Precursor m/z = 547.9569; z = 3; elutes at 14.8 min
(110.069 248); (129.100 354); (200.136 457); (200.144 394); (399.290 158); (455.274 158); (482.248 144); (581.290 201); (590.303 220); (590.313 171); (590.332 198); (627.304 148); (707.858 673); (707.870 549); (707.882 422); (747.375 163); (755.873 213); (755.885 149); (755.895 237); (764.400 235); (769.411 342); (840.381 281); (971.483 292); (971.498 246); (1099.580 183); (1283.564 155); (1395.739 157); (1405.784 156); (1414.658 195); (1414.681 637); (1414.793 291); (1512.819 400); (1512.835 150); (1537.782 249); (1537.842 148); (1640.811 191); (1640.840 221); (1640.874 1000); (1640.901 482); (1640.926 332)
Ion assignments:
y6 627.304
y10 971.483
y11 +K 1099.580
y14 +DTV 1414.681
y14 2+ 707.858
y15 2+ +L 764.400
b14 1395.739
b15 2+ +D 755.873
y15-NH3 2+ 755.895
b15-NH3 2+ 747.375
a2 200.136
Imm-H 110.069
Top candidate: NLDTVKGSSLHVGSDL (strong, 90%)
Modified residues: none | Monoisotopic mass: 1640.8370 Da | Mass error: +7.2 ppm | Intensity explained: 31% | Cleavages seen: 7 of 15 | Taxon: Homo sapiens | Observed mass: 1640.849 Da

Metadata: The sample material stems from Homo sapiens. Sample conditions: run type: fraction series; strain: IHW09013; material: HLA-homozygous B lymphoblastoid cells; medium: RPMI with 15% fetal bovine serum and sodium pyruvate; extract: HLA-DQ-bound peptides (SPVL3 antibody affinity eluate); fraction: RP-HPLC fraction 20. The peptides were not produced by a protease digestion step. Data were collected on TripleTOF 5600.